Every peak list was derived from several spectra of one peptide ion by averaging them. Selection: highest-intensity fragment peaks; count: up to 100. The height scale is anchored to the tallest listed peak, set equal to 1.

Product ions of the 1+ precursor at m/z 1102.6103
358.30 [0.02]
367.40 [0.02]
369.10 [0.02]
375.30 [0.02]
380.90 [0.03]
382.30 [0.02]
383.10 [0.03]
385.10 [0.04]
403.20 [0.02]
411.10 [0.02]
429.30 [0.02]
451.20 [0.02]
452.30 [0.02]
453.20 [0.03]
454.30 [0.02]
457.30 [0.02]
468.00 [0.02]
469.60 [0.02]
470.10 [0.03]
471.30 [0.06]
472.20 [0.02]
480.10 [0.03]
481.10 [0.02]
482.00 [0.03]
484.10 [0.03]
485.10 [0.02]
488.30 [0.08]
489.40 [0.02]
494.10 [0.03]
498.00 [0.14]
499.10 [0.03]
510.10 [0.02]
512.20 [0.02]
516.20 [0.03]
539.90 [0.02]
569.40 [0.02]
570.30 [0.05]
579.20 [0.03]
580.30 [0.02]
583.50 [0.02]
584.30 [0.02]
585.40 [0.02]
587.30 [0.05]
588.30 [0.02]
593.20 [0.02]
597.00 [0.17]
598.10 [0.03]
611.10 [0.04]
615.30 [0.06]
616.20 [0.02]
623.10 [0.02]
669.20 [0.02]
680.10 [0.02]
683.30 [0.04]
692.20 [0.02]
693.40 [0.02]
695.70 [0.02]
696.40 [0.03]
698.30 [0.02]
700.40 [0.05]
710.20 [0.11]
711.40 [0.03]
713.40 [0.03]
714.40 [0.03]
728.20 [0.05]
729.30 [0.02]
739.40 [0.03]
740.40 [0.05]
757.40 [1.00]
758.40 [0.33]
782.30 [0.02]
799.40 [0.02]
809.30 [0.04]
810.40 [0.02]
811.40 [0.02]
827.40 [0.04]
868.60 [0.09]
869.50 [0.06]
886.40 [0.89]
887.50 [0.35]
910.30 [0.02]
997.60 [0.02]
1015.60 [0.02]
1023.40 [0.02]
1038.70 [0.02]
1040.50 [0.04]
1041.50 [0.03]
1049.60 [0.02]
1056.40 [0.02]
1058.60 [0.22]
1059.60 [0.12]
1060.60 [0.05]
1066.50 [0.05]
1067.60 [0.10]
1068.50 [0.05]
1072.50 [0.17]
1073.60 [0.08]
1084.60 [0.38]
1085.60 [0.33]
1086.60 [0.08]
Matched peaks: y7 (757.40) | y8 +E (886.40) | y8-H2O (868.60) | b5-H2O (498.00) | b6-H2O (597.00) | b7-H2O (710.20) | precursor-H2O (1084.60) | b5-H2O 13C (499.10) | b6-H2O 13C (598.10) | y7 13C (758.40) | y8-H2O 13C (869.50) | y8 13C (887.50)
First choice: SEEGIVLVTR
Confidence in the match: 0.99
Also possible: nothing close
Chemical formula: C47H83N13O17
Calculated mass: 1101.6030 Da
Intensity explained: 52%
Bond coverage: 2 of 9
Protein: Glucose-1-phosphate adenylyltransferase (glgC, P0A6V1)

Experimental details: The specimen is from Escherichia coli. Dissociation method: CID. The fragment scans are low resolution (about ±0.5 m/z).